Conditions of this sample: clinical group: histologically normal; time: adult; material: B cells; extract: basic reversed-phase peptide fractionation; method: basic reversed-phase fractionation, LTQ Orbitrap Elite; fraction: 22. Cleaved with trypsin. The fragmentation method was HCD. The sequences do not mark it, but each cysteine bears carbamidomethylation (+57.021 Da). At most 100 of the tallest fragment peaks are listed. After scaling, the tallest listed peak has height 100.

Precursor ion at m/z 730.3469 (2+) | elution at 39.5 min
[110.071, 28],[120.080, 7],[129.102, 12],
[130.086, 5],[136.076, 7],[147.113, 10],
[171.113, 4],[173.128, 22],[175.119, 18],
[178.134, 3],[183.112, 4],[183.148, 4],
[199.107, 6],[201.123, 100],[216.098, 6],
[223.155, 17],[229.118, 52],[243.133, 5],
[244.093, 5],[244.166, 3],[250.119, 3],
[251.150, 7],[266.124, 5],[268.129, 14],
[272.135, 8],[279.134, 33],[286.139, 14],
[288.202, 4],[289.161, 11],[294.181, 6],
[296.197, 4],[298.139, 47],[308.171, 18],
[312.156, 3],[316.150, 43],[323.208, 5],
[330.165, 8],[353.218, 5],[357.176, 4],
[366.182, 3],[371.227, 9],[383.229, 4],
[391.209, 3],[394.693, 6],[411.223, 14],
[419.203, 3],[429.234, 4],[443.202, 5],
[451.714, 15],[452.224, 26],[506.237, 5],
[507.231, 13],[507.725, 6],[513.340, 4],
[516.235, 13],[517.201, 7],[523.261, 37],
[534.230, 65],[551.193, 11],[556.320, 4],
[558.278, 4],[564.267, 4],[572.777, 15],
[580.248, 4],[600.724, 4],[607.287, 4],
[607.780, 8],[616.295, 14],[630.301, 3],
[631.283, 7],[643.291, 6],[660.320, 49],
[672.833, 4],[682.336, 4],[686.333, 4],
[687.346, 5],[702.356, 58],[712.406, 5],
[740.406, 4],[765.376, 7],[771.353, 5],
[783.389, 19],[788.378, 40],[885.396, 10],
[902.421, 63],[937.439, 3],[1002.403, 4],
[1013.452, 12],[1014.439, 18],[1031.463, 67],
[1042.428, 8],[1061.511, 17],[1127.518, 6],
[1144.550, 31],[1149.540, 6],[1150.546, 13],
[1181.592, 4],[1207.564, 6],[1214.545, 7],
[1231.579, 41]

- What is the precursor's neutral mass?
  Multiplying (m/z − 1.00728) by 2 gives a neutral mass of 1458.679 Da.

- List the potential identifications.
  1. DLSLENGAHAYNR	near certain

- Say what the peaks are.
  * 175.12 = y1 +R
* 289.16 = y2 +N
* 452.22 = y3 +Y
* 523.26 = y4 +A
* 660.32 = y5 +H
* 366.18 = y6 2+ +A
* 788.38 = y7 +G
* 394.69 = y7 2+
* 902.42 = y8 +N
* 451.71 = y8 2+
* 1031.46 = y9 +E
* 516.24 = y9 2+
* 1144.55 = y10 +L
* 572.78 = y10 2+
* 1231.58 = y11 +S
* 616.30 = y11 2+
* 672.83 = y12 2+ +L
* 229.12 = b2 +DL
* 316.15 = b3 +S
* 429.23 = b4 +L
* 558.28 = b5 +E
* 937.44 = b9
* 643.29 = b12 2+ +AYN
* 272.14 = y2-NH3
* 506.24 = y4-NH3
* 771.35 = y7-NH3
* 885.40 = y8-NH3
* 443.20 = y8-NH3 2+
* 1013.45 = y9-H2O
* 1014.44 = y9-NH3
* 507.23 = y9-H2O 2+
* 507.73 = y9-NH3 2+
* 1127.52 = y10-NH3
* 564.27 = y10-NH3 2+
* 1214.55 = y11-NH3
* 607.29 = y11-H2O 2+
* 607.78 = y11-NH3 2+
* 298.14 = b3-H2O
* 411.22 = b4-H2O
* 201.12 = a2
* 216.10 = internal EN-CO
* 243.13 = internal LE
* 244.09 = internal EN
* 266.12 = internal GAH
* 312.16 = internal SLE-H2O
* 330.17 = internal SLE
* 357.18 = internal LEN
* 110.07 = imm(H)
* 136.08 = imm(Y)